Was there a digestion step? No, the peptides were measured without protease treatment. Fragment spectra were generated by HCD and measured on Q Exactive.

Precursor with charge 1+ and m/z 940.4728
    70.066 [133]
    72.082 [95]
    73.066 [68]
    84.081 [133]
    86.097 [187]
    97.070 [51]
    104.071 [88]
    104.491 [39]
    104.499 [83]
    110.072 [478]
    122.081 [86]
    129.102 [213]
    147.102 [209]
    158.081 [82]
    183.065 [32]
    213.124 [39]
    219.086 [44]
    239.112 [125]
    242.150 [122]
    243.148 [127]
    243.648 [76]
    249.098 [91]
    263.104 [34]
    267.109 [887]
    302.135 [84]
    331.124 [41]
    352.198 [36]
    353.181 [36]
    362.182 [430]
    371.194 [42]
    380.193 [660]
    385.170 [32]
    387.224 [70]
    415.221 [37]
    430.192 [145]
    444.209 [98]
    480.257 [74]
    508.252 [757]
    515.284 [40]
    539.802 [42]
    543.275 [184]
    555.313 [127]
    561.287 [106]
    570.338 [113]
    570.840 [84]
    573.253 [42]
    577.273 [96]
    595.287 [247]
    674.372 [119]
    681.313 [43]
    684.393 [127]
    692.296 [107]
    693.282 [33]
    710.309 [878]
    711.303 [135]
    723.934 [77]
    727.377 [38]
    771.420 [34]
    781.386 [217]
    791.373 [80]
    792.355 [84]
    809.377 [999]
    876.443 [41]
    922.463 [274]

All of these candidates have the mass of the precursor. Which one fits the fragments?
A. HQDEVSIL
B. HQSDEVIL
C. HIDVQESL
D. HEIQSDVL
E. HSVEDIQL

HEIQSDVL, labeled D.

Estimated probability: 0.99
Marked peaks:
b7+	809.377
b2+	267.109
b6+	710.309
b4+	508.252
b3+	380.193
imm H	110.072
parent-H2O+	922.463
b5+	595.287
a7+	781.386
imm L/I	86.097
y5-H2O+	543.275
int(QSDV)	430.192
a2+	239.112
int(IQ)	242.150
y6+	674.372
b6-H2O+	692.296
y5+	561.287
int(IQSD)	444.209
b5-H2O+	577.273
imm V	72.082
b7-NH3+	792.355
int(SDV)	302.135
b7-H2O+	791.373
a4+	480.257
int(EIQ)	371.194
int(QSD)	331.124
y4-H2O+	415.221
int(EIQ-H2O)	353.181
a3+	352.198
b6-NH3+	693.282